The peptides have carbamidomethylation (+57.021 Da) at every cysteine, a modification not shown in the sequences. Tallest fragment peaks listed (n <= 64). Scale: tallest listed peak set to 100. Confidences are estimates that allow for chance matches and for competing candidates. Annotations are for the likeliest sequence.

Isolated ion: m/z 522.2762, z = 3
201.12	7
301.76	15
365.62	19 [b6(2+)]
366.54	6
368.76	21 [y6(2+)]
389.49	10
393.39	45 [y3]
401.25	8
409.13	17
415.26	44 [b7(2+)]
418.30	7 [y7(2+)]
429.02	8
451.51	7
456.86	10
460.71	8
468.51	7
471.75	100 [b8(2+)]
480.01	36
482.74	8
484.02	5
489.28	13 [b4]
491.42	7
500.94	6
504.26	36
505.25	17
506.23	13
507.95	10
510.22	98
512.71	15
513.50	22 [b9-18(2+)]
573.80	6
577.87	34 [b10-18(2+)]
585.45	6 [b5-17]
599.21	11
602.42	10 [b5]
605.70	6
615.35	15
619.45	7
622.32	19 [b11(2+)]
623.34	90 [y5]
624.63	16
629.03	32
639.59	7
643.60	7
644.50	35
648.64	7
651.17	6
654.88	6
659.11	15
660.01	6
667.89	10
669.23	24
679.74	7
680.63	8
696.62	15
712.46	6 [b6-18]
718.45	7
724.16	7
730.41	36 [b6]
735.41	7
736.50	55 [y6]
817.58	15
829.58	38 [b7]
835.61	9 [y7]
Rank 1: VCTQLQVLTEAFR (confident, 99%)
Modifications: only the fixed ones
Formula: C68H113N19O21S
Calculated mass: 1563.8079 Da
Precursor error: -0.7 ppm
Intensity explained: 47%
Bond coverage: 7 of 12
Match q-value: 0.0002
Protein match: Peflin (Pef1, Q8BFY6)
Residues: 237-249
Organism: Mus musculus
Order taken from the database: V1-Q4, T9-E10, F12-R13

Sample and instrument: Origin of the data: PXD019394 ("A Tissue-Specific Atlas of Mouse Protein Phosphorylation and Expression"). Sample species: Mus musculus. Recorded for this sample: run type: fraction series; material: brain; extract: whole proteome, in-gel tryptic digest; fraction: 10. The protein sample was treated with trypsin for digestion. Mass spectrometer LTQ Orbitrap, fragmentation CID. MS2 resolution: low (0.5 m/z tolerance).